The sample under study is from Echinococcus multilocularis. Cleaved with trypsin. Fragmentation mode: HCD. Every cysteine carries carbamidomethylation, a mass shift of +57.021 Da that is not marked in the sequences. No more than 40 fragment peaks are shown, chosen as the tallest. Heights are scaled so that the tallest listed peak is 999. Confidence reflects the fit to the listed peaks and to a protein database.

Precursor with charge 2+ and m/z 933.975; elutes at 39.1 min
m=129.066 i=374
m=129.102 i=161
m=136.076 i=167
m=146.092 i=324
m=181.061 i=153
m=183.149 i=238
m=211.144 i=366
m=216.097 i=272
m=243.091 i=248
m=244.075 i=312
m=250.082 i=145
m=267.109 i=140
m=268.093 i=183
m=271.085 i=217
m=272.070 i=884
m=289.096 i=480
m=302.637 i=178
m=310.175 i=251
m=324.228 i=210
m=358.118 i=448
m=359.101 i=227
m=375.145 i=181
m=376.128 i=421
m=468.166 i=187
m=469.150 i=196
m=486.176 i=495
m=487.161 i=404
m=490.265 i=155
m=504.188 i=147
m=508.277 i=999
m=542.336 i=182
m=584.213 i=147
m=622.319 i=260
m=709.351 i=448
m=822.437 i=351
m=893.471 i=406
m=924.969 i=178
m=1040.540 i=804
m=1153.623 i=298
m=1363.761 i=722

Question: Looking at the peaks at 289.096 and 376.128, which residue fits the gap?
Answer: Delta = 87.032; match: serine (S) (residue mass 87.032).

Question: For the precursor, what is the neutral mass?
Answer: In daltons, 1865.935, from (m/z − 1.00728) × 2.

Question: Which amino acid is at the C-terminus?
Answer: It is lysine (K).

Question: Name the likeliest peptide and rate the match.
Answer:
1. QCSQPLIFALSNPTYK, 99%

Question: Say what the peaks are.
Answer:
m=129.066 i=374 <none>
m=129.102 i=161 <y(1)-18>
m=136.076 i=167 <immonium Y>
m=146.092 i=324 <none>
m=181.061 i=153 <none>
m=183.149 i=238 <int(PL-28)>
m=211.144 i=366 <int(PL)>
m=216.097 i=272 <int(SQ)>
m=243.091 i=248 <none>
m=244.075 i=312 <none>
m=250.082 i=145 <none>
m=267.109 i=140 <none>
m=268.093 i=183 <none>
m=271.085 i=217 <b(2)-18>
m=272.070 i=884 <b(2)-17>
m=289.096 i=480 <b(2)>
m=302.637 i=178 <none>
m=310.175 i=251 <y(2)>
m=324.228 i=210 <int(PLI)>
m=358.118 i=448 <b(3)-18>
m=359.101 i=227 <b(3)-17>
m=375.145 i=181 <none>
m=376.128 i=421 <b(3)>
m=468.166 i=187 <none>
m=469.150 i=196 <none>
m=486.176 i=495 <b(4)-18>
m=487.161 i=404 <b(4)-17>
m=490.265 i=155 <y(4)-18>
m=504.188 i=147 <b(4)>
m=508.277 i=999 <y(4)>
m=542.336 i=182 <int(PLIFA)>
m=584.213 i=147 <b(5)-17>
m=622.319 i=260 <y(5)>
m=709.351 i=448 <y(6)>
m=822.437 i=351 <y(7)>
m=893.471 i=406 <y(8)>
m=924.969 i=178 <parent-18^2>
m=1040.540 i=804 <y(9)>
m=1153.623 i=298 <y(10)>
m=1363.761 i=722 <y(12)>